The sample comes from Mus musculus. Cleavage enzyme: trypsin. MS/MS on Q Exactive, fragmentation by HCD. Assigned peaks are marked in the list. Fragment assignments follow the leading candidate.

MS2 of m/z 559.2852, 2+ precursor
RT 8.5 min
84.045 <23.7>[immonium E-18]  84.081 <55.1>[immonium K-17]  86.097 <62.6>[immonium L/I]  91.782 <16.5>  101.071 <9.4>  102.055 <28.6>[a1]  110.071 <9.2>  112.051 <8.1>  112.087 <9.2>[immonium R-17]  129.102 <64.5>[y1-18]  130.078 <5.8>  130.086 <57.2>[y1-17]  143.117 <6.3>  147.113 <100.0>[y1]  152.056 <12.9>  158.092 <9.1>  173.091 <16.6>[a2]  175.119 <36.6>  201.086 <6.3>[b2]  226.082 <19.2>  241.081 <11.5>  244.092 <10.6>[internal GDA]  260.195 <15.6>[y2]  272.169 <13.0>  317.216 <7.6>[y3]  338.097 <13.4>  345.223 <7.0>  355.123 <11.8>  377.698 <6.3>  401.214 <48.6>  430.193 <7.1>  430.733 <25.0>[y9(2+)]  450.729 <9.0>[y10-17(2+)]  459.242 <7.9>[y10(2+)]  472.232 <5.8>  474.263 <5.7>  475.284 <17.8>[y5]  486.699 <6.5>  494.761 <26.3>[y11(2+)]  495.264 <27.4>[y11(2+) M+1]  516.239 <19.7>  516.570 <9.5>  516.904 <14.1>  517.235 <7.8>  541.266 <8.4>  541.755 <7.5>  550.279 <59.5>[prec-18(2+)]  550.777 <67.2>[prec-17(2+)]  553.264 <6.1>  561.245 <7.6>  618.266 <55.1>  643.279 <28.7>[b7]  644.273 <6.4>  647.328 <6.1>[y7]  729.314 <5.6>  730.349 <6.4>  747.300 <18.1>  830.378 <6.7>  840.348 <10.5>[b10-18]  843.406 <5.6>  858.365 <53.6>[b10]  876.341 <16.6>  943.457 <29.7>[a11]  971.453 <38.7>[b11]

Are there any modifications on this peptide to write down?
Nope.

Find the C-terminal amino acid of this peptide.
K, lysine.

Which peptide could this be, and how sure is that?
{"EAGGRGDASGLK": 0.99}

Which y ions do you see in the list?
y1, y2, y3, y5, y7, y9, y10 and y11.

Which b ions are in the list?
b2, b7, b10 and b11.

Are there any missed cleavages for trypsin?
No cut occurred after R5, so the count is 1.

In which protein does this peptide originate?
Mitochondrial import receptor subunit TOM70 (Tomm70, Q9CZW5), residues 70 to 81 (other genes whose proteins hold it: 1).